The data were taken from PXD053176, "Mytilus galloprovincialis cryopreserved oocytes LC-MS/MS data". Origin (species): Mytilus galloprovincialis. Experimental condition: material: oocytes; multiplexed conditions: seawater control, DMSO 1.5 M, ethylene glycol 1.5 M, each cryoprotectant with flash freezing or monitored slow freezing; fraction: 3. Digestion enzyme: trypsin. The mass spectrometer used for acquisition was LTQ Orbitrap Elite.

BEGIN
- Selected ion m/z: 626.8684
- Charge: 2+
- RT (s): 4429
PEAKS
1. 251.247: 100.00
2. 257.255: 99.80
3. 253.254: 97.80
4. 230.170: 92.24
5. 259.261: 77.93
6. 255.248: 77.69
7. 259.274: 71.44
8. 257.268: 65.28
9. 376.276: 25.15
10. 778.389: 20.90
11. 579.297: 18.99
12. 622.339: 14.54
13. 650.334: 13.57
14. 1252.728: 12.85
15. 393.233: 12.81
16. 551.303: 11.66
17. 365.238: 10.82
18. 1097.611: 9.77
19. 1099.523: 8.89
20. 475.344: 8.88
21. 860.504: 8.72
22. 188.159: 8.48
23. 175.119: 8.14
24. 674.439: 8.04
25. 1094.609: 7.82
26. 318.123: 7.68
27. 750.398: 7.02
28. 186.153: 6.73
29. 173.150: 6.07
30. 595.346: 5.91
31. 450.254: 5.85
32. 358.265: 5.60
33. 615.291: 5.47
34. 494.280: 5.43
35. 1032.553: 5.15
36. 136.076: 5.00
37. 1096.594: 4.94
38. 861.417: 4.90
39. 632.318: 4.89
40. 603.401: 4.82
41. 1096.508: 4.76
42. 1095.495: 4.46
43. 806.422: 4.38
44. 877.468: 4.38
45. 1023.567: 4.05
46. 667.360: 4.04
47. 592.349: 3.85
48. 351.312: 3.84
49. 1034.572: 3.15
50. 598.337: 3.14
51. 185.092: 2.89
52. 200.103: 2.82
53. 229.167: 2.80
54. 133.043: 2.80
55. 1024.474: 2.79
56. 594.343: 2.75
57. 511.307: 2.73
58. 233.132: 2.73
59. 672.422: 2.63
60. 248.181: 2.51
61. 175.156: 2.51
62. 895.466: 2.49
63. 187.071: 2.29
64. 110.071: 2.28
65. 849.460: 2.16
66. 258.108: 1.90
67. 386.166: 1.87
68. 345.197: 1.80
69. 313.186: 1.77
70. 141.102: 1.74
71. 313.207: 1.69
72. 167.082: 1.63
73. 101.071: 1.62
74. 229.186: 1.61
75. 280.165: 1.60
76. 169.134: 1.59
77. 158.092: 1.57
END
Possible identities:
1) (+229.16)-YGEAQVK(+229.16) (confidence 98%)
Mods: a TMT 6/10/11-plex tag on the N-terminus and a TMT 6/10/11-plex tag on K7
Molecular formula: C51[13C]8H95N11[15N]2O16
Calculated monoisotopic mass: 1251.7229 Da
Explained intensity: 28%
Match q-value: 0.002
Organism: Mytilus galloprovincialis
Precursor neutral mass: 1251.722 Da
Stretches of unproven order: none
Explained peaks: 101.071 = imm(Q) | 136.076 = imm(Y) | 230.170 = intact tag | 358.265 = y1-H2O | 365.238 = a1 | 376.276 = y1 | 393.233 = b1 | 450.254 = b2 | 475.344 = y2 | 551.303 = a3 | 579.297 = b3 | 603.401 = y3 | 622.339 = a4 | 632.318 = b4-H2O | 650.334 = b4 | 674.439 = y4 | 750.398 = a5 | 778.389 = b5 | 849.460 = a6 | 860.504 = y6 | 877.468 = b6 | 1252.728 = precursor